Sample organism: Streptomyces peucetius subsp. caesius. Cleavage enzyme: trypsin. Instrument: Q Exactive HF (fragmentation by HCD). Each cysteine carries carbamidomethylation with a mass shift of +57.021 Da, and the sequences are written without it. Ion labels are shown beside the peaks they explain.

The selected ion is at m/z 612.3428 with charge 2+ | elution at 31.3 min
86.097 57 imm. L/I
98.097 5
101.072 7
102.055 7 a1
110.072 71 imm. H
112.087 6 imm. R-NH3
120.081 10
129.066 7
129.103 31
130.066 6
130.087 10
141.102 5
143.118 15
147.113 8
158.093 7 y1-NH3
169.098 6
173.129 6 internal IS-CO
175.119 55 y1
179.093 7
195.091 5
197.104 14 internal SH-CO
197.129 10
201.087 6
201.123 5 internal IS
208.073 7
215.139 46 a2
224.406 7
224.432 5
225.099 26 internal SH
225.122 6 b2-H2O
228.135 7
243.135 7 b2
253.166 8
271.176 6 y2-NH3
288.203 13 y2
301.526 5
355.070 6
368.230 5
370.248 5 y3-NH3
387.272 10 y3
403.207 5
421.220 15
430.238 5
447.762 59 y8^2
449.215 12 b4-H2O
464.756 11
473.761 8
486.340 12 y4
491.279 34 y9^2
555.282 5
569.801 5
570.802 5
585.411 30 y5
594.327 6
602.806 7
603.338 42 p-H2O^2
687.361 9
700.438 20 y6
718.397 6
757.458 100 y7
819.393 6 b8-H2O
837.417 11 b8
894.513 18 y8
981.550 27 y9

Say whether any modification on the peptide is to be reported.
The answer is no.

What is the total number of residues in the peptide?
11 residues in total.

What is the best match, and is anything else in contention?
1) EISHGDVVVIR: firm, 99%

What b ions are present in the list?
b2 and b8.

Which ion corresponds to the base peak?
m/z 757.458 is labelled y7, which refers to the last 7 residues (GDVVVIR), charge 1+.

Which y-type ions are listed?
y1, y2, y3, y4, y5, y6, y7, y8 and y9.

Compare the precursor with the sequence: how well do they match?
The computed m/z is 612.3408; the error is therefore +3.3 ppm.